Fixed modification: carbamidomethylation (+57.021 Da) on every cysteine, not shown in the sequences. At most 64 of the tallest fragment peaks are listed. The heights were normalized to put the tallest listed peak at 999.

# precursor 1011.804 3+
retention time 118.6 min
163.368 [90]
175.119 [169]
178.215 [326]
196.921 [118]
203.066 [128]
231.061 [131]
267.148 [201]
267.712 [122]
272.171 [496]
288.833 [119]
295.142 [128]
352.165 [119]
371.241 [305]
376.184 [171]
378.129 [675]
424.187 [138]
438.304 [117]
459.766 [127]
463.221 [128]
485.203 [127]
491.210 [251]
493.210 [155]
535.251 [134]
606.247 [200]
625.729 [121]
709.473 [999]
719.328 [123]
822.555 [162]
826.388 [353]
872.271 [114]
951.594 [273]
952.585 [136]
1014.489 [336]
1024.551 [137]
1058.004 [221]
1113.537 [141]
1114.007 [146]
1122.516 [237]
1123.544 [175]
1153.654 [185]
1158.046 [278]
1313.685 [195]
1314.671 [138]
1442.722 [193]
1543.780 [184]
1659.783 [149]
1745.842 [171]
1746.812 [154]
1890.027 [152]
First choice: DDFLDLAESPNASDTECSDEIPLKVPR 99%
Elemental formula: C128H201N33O50S
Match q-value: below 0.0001
Species: Homo sapiens
Ion assignments: 175.119 [y1+], 203.066 [a2+], 231.061 [b2+], 272.171 [y2+], 371.241 [y3+], 376.184 [int(DFL)], 378.129 [b3+], 438.304 [int(PLKV)], 463.221 [a4+], 485.203 [int(PNASD)], 491.210 [b4+], 606.247 [b5+], 709.473 [y6+], 719.328 [b6+], 822.555 [y7+], 951.594 [y8+], 1014.489 [y18++], 1058.004 [y19++], 1114.007 [y20-NH3++], 1122.516 [y20++], 1153.654 [y10+], 1158.046 [y21++], 1313.685 [y11+], 1442.722 [y12+], 1543.780 [y13+], 1745.842 [y15+]

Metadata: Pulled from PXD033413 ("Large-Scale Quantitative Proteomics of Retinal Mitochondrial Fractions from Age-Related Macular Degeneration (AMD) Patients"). Species of origin: Homo sapiens. Recorded for this sample: material: retinal pigment epithelium, organelle-enriched fraction; clinical group: no AMD (Minnesota Grading System stage 1). Enzyme: trypsin. Acquisition was done on Orbitrap Fusion Lumos.